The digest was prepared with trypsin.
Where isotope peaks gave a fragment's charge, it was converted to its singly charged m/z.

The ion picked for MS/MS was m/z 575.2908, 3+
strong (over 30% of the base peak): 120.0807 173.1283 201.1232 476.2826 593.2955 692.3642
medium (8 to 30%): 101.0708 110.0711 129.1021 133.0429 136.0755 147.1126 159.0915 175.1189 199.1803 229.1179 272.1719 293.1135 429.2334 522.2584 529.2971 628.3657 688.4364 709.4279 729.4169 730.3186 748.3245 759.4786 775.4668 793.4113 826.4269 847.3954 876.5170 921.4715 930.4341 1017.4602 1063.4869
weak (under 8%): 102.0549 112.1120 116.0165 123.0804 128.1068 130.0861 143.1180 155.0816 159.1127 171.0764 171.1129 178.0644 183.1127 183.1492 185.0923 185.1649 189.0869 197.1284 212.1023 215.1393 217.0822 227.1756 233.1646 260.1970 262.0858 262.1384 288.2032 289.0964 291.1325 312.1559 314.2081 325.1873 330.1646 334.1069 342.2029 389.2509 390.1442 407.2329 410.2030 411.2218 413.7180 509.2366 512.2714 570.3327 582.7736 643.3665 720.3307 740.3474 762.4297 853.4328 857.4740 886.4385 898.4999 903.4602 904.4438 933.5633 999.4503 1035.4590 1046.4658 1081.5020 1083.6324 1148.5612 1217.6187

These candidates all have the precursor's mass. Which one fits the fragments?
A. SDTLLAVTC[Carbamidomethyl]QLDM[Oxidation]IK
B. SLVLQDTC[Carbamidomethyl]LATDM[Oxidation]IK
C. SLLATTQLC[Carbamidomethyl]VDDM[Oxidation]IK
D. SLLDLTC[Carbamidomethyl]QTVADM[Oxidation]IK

Candidate D, SLLDLTC[Carbamidomethyl]QTVADM[Oxidation]IK.

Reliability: high, 99%
What each peak is:
- 101.0708: imm. Q
- 129.1021: y1-H2O
- 130.0861: y1-NH3
- 133.0429: imm. C(cam)
- 147.1126: y1
- 173.1283: a2
- 183.1127: b2-H2O
- 201.1232: b2
- 260.1970: y2
- 312.1559: int. DLT-H2O
- 314.2081: b3
- 330.1646: int. DLT
- 334.1069: int. ADM[Oxidation]
- 342.2029: int. LLD
- 390.1442: int. TC[Carbamidomethyl]Q
- 407.2329: y3
- 411.2218: b4-H2O
- 429.2334: b4
- 522.2584: y4
- 529.2971: y5-CH4SO
- 582.7736: y10-H2O^2
- 593.2955: y5
- 628.3657: y6-CH4SO
- 643.3665: b6
- 692.3642: y6
- 729.4169: y7-CH4SO
- 793.4113: y7
- 857.4740: y8-CH4SO
- 903.4602: y8-H2O
- 904.4438: y8-NH3
- 921.4715: y8
- 1063.4869: y9-H2O
- 1081.5020: y9